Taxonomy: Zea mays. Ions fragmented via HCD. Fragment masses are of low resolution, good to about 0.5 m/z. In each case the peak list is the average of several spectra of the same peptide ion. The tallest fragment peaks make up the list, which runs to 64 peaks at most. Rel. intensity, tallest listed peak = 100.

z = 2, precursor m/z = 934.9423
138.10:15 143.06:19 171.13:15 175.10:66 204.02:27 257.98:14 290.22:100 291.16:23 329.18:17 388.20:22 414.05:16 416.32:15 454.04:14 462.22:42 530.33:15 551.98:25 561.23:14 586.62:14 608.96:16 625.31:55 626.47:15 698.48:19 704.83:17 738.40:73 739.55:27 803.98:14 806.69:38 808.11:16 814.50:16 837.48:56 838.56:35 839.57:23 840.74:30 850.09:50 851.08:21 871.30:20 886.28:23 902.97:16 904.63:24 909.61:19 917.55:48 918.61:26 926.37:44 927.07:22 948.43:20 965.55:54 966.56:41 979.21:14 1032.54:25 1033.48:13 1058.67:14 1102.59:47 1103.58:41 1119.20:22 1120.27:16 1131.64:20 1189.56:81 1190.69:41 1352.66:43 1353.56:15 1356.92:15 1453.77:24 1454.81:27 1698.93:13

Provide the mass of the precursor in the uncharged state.
1867.870 Da = 2 × (m/z − 1.00728).

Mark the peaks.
[(175.10, "y1"), (290.22, "y2"), (462.22, "y4"), (625.31, "y5"), (738.40, "y6"), (837.48, "y7"), (965.55, "y8"), (1102.59, "y9"), (551.98, "y9++"), (1189.56, "y10"), (1352.66, "y11"), (1453.77, "y12"), (806.69, "y14++"), (1698.93, "y15"), (850.09, "y15++"), (171.13, "b2"), (416.32, "b5"), (1032.54, "b10"), (1131.64, "b11"), (948.43, "y8-NH3"), (143.06, "a2"), (388.20, "y3-NH3 or a5"), (926.37, "p-H2O++"), (626.47, "y5 iso1"), (739.55, "y6 iso1"), (838.56, "y7 iso1"), (966.56, "y8 iso1"), (1033.48, "b10 iso1"), (1103.58, "y9 iso1"), (1190.69, "y10 iso1"), (1353.56, "y11 iso1"), (1454.81, "y12 iso1")]

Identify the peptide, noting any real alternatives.
GLSGTTYSHQVLYGDDR
How sure: near certain, 99%

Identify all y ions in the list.
y1, y2, y4, y5, y6, y7, y8, y9, y10, y11, y12, y14 and y15.

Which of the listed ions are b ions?
b2, b5, b10 and b11.

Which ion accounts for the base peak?
At m/z 290.22: y2, corresponding to the last 2 residues (DR), charge 1+.